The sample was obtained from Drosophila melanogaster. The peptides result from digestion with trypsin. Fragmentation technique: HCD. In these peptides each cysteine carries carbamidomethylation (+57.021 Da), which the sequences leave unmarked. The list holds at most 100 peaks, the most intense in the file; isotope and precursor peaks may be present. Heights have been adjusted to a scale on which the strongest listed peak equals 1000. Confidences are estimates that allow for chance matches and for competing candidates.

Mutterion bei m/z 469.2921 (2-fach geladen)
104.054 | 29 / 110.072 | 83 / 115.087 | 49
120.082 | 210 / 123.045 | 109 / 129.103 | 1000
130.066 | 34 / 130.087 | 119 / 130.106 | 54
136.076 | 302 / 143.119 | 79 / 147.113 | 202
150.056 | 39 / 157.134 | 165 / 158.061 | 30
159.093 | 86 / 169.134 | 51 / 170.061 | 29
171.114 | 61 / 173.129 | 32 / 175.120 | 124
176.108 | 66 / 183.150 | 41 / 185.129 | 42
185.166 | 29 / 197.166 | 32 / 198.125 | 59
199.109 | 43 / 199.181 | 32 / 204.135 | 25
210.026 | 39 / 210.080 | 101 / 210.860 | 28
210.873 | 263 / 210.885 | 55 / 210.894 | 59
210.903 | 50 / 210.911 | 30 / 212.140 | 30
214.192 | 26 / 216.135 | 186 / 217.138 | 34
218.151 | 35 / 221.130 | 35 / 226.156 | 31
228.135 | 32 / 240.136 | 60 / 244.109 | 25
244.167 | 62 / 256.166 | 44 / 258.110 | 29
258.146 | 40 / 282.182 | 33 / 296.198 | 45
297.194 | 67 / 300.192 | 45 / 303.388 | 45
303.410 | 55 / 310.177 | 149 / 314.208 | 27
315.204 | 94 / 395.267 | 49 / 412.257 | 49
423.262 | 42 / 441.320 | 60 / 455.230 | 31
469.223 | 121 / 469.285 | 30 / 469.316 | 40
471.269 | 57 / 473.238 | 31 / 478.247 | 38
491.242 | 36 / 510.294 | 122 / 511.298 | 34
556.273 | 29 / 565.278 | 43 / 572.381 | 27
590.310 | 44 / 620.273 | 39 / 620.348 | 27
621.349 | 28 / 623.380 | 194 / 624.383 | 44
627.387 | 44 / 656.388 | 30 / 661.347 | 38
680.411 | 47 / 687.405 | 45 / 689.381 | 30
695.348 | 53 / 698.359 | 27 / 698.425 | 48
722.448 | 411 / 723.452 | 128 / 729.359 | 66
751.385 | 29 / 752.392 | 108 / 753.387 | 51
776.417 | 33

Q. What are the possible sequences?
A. SKVISLYK, 99%

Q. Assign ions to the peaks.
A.
129.103 → y1-H2O
722.448 → y6
136.076 → Y immonium
147.113 → y1
623.380 → y5
216.135 → b2
310.177 → y2
723.452 → y6+i
510.294 → y4
130.087 → y1-NH3
315.204 → b3
297.194 → b3-H2O
198.125 → b2-H2O
130.106 → y1-H2O+i
300.192 → VIS internal
296.198 → ISL-H2O internal
624.383 → y5+i
199.109 → b2-NH3
423.262 → y3
217.138 → b2+i
511.298 → y4+i
282.182 → VIS-H2O internal
314.208 → ISL internal

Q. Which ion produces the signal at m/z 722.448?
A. The signal at m/z 722.448 is annotated y6: the last 6 residues (VISLYK), charge 1+.

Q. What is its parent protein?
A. Electron transfer flavoprotein regulatory factor 1 homolog (osi, Q9VJG4), residues 6 to 13.

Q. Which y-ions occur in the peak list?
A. y1, y2, y3, y4, y5 and y6.